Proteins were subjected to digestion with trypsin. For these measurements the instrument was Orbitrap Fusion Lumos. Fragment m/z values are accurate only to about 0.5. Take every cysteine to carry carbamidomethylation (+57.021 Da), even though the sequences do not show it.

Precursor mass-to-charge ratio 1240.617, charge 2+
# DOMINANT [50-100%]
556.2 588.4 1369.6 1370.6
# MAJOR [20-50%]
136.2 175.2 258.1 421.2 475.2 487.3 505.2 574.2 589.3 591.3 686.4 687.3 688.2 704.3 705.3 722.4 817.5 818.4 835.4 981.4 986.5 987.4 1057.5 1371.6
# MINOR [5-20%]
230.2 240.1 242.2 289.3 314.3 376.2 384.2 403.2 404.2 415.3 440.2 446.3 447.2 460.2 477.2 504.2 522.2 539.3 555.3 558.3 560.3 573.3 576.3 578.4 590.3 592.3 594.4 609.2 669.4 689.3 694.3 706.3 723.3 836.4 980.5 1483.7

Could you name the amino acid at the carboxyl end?
Arginine (R).

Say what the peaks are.
175.2 → y(1)
289.3 → y(2)
475.2 → y(3)
588.4 → y(4)
986.5 → y(7)
1057.5 → y(8)
1369.6 → y(11)
258.1 → b(2)
421.2 → b(3)
522.2 → b(4)
609.2 → b(5)
722.4 → b(6)
835.4 → b(7)
686.4 → y(5)-NH3
240.1 → b(2)-H2O
403.2 → b(3)-H2O
504.2 → b(4)-H2O
505.2 → b(4)-NH3
591.3 → b(5)-H2O
704.3 → b(6)-H2O
817.5 → b(7)-H2O
818.4 → b(7)-NH3
980.5 → b(8)-H2O
981.4 → b(8)-NH3
230.2 → a(2)
694.3 → a(6)
136.2 → immonium Y
589.3 → y(4) 13C
836.4 → b(7) 13C
987.4 → y(7) 13C
1370.6 → y(11) 13C

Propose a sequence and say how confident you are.
QEYTSLLYIPSQAPWDLWNR (0.99)

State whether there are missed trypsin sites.
Missed cleavages: none.

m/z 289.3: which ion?
m/z 289.3 is y(2): the last 2 residues (NR), charge 1+.

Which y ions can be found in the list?
y1, y2, y3, y4, y7, y8 and y11.